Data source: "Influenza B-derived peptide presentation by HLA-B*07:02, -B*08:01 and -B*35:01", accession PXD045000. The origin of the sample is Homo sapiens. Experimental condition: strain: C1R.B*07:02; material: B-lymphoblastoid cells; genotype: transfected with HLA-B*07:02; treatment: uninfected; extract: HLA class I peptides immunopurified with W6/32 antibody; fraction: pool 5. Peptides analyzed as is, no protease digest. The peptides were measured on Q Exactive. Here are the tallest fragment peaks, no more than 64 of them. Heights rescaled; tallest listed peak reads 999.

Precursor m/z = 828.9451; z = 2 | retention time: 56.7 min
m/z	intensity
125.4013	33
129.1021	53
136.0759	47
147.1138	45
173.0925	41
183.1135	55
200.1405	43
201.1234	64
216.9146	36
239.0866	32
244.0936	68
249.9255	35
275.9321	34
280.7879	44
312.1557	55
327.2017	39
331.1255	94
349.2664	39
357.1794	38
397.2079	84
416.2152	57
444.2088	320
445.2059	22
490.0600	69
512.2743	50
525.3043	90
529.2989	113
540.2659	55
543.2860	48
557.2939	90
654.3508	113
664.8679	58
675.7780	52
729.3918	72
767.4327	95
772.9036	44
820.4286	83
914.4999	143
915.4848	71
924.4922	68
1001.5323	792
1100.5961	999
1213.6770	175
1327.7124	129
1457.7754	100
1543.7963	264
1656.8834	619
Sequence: ISENIVSFIEKSYK
Match confidence: 99%
Competing matches: none
Modifications: none; Calculated mass: 1655.8770 Da; Explained intensity: 83%; Cleavages seen: 12 of 13; Source protein: Toll-like receptor 10 (TLR10, Q9BXR5); Residues: 678-691; Protein's organism: Homo sapiens
Fragment annotation: 147.1138 (y1), 397.2079 (y3), 525.3043 (y4), 654.3508 (y5), 767.4327 (y6), 914.4999 (y7), 1001.5323 (y8), 1100.5961 (y9), 1213.6770 (y10), 1327.7124 (y11), 1543.7963 (y13), 201.1234 (b2), 444.2088 (b4), 557.2939 (b5), 129.1021 (y1-H2O), 183.1135 (b2-H2O), 312.1557 (b3-H2O), 540.2659 (b5-NH3), 416.2152 (a4), 529.2989 (a5), 820.4286 (prec-NH3++), 1656.8834 (prec), 244.0936 (int. EN), 327.2017 (int. NIV), 331.1255 (int. SEN), 357.1794 (int. ENI), 136.0759 (immonium Y)